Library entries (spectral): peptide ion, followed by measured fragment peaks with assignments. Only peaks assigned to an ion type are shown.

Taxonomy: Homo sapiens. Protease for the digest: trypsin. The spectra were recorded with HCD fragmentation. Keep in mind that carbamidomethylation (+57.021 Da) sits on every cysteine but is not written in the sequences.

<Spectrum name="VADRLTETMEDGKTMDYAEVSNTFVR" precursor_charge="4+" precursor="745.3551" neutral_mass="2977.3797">
<moz>102.06 104.05 120.08 136.08 143.12 171.11 175.12 187.11 201.09 202.08 274.19 348.12 353.19 353.68 421.26 522.30 555.33 618.34 619.32 636.35 656.37 705.37 706.36 723.38 774.37 785.42 805.42 822.45 839.90 868.45 886.46 888.41 897.40 933.48 951.49 969.93 978.94 1005.45 1014.46 1017.50 1022.53 1069.97 1078.98 1146.55 1261.57 1318.59</moz>
<relInt>174 76 62 368 36 37 130 32 89 32 61 28 35 34 118 154 38 30 54 312 70 84 169 1000 39 162 58 353 31 49 143 33 335 52 226 33 112 41 110 125 48 46 190 108 107 54</relInt>
<ann>"imm E" "imm M" "imm F" "imm Y" "a2" "b2" "y1" "internal VS" "internal AE" "internal SN" "y2" "internal TMD" "y6-H2O 2+" "y6-NH3 2+" "y3" "y4" "b5" "y5-H2O" "y5-NH3" "y5" "b6" "y6-H2O" "y6-NH3" "y6" "b14 2+" "b7" "y7-NH3" "y7" "b15 2+" "b8-H2O" "b8" "b16-H2O 2+" "b16 2+" "y8-H2O" "y8" "b17-H2O 2+" "b17 2+" "b18-H2O 2+" "b18 2+" "b9" "y9" "b19-H2O 2+" "b19 2+" "b10" "b11" "b12"</ann>
</Spectrum>
Match confidence: almost certain

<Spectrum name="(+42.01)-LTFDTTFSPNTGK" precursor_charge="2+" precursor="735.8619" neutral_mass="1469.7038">
<moz>120.08 128.11 129.10 130.09 147.11 204.13 212.10 217.08 221.13 229.15 235.11 239.14 249.12 257.15 263.10 305.18 313.15 332.16 346.14 364.15 370.17 386.21 419.22 498.27 499.25 516.28 519.24 585.30 586.28 603.31 703.33 732.37 750.38 851.43 934.46 952.47 1049.49 1067.50 1196.56 1214.57 1315.62</moz>
<relInt>310 1000 224 101 151 82 93 51 298 425 57 571 49 302 78 183 111 41 60 114 59 61 77 127 121 992 97 59 44 438 42 46 333 226 56 271 72 280 79 373 94</relInt>
<ann>"imm F" "a1" "y1-H2O" "y1-NH3" "y1" "y2" "internal PN" "internal DT" "internal TF-CO" "a2" "internal FS" "b2-H2O" "internal TF" "b2" "internal FD" "y3" "internal PNT" "internal FSP" "internal TFD-H2O" "internal TFD" "internal PNTG" "b3-H2O" "y4" "y5-H2O" "y5-NH3" "y5" "b4" "y6-H2O" "y6-NH3" "y6" "b6-H2O" "y7-H2O" "y7" "y8" "y9-H2O" "y9" "y10-H2O" "y10" "y11-H2O" "y11" "y12"</ann>
</Spectrum>
Match confidence: almost certain